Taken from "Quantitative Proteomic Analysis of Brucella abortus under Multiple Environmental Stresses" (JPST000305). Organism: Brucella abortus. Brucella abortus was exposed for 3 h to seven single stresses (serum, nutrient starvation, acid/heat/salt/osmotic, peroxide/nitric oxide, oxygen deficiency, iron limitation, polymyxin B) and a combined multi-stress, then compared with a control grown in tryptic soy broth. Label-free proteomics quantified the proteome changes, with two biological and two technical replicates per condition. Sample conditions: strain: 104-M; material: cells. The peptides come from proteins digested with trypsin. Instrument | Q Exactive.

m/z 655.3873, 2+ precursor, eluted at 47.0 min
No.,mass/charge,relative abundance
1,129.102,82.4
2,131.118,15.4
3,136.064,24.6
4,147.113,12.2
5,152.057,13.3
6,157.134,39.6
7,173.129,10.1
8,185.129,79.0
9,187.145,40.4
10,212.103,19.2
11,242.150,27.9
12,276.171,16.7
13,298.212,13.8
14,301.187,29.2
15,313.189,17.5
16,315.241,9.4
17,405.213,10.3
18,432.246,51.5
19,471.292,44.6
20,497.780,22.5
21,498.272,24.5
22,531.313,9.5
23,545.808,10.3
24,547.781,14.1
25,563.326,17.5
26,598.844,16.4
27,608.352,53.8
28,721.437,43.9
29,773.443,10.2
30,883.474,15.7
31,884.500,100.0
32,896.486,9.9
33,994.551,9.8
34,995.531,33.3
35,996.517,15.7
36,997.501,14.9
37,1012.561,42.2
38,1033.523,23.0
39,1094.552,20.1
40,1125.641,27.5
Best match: IALQYIHGIGPK
P(correct): 99%
Other candidates: none in contention
Modified residues: none | Molecular formula: C62H100N16O15 | Precursor mass error: +3.5 ppm | Matched intensity: 66% | Cleavages seen: 9 of 11 | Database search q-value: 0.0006 | From protein: Small ribosomal subunit protein uS13 (rpsM, Q57CT0) | Organism: Brucella abortus | Measured neutral mass: 1308.760 Da | Residues whose order the peaks leave open: G8-I9, G10-P11
Fragment ions: 147.113 y1+, 301.187 y3+, 471.292 y5+, 608.352 y6+, 721.437 y7+, 884.500 y8+, 1012.561 y9+, 1125.641 y10+, 563.326 y10++, 598.844 y11++, 185.129 b2+, 298.212 b3+, 129.102 y1-H2O+, 995.531 y9-NH3+, 498.272 y9-NH3++, 157.134 a2+, 242.150 int. LQ, 313.189 int. ALQ, 405.213 int. LQY